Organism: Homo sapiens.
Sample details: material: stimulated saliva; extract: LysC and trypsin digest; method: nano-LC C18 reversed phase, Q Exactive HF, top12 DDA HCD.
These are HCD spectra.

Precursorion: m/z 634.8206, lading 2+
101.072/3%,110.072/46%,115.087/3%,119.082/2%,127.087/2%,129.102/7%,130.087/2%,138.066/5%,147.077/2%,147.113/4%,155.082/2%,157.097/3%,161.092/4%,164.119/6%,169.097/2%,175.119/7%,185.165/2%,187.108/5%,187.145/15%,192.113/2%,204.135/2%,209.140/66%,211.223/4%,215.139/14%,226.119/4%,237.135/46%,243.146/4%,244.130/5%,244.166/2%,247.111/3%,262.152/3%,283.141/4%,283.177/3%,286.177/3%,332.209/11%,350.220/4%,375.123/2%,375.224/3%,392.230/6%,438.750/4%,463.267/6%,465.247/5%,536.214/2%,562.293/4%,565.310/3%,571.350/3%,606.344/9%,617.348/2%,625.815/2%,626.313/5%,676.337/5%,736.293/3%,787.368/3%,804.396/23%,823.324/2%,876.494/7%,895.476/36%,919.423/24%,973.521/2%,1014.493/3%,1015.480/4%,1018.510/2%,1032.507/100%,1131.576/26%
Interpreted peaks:
  1032.507 y9
  209.140 a2
  110.072 imm. H
  237.135 b2
  1131.576 y10
  919.423 y8
  804.396 y7
  332.209 b3-H2O
  175.119 y1
  676.337 y6
  626.313 precursor-NH3²⁺
  465.247 b4
  187.108 internal VS
  1015.480 y9-NH3
  350.220 b3
  562.293 y5
  787.368 y7-NH3
  101.072 imm. Q
  1014.493 y9-H2O
  262.152 y2
  625.815 precursor-H2O²⁺
  169.097 internal VS-H2O
Best hit: HVLDQNSNVSR - confident
Elemental formula: C51H85N19O19
Calculated monoisotopic mass: 1267.6269 Da
Mass error: -0.2 ppm
Backbone bonds with an ion: 8 of 10
Species: Homo sapiens
Precursor neutral mass: 1267.627 Da
Stretches of unproven order: S7-V9